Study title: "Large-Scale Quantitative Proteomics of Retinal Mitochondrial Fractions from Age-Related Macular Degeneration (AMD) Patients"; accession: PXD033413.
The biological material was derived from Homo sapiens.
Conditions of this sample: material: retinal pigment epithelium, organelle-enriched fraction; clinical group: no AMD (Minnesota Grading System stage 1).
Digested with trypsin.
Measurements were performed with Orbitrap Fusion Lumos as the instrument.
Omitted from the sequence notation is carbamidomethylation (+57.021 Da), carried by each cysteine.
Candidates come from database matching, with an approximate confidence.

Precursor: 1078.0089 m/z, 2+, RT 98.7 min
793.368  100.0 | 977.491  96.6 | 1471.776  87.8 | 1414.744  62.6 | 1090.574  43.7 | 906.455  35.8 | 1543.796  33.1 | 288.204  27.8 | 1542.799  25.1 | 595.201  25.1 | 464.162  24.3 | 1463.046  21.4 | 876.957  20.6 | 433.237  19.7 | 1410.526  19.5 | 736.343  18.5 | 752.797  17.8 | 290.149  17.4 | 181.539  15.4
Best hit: SFCSMAGPNLIAIGSSESAQK 90%
Modifications: only the fixed ones; Chemical formula: C90H147N25O32S2; Monoisotopic mass: 2154.0085 Da; Intensity explained: 80%; Cleavages seen: 9 of 20
Peaks accounted for:
y4	433.237
y7	736.343
y8	793.368
y9	906.455
y10	977.491
y11	1090.574
y14	1414.744
y15	1471.776
y16	1542.799
b4-H2O	464.162
b5-H2O	595.201
y16+i	1543.796